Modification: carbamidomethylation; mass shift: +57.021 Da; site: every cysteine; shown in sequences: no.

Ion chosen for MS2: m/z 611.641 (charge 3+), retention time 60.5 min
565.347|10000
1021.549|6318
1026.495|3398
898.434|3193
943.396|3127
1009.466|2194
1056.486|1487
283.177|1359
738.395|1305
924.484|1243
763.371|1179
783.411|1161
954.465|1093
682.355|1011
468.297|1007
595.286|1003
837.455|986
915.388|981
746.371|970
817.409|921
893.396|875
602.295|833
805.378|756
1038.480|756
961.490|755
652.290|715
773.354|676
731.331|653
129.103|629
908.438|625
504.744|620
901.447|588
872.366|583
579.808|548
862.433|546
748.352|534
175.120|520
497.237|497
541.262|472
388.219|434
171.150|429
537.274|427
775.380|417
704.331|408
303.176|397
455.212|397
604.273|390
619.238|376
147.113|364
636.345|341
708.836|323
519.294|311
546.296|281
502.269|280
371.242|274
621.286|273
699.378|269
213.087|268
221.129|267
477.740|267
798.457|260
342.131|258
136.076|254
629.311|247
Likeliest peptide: GSEEKPEDAIPDPPPVR
Conf.: 0.90
Modified residues: none | Monoisotopic mass: 1831.8952 Da | Explained intensity: 30% | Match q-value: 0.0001 | Source protein: AFG3 ATPase family protein (BN1205_046720, B9QFU9) | Stretches of unproven order: G1-D8, P11-D12, P15-V16
Annotation: 175.120 is y1, 283.177 is y5^2, 342.131 is internal PED, 371.242 is y3, 468.297 is y4, 565.347 is y5, 872.366 is b8, 943.396 is b9, 1038.480 is b10-18, 1056.486 is b10

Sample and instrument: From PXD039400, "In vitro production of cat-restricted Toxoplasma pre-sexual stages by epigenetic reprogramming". The study's record names Homo sapiens and Toxoplasma gondii RH. Cleavage enzyme: trypsin. The instrument in this experiment was Q Exactive HF.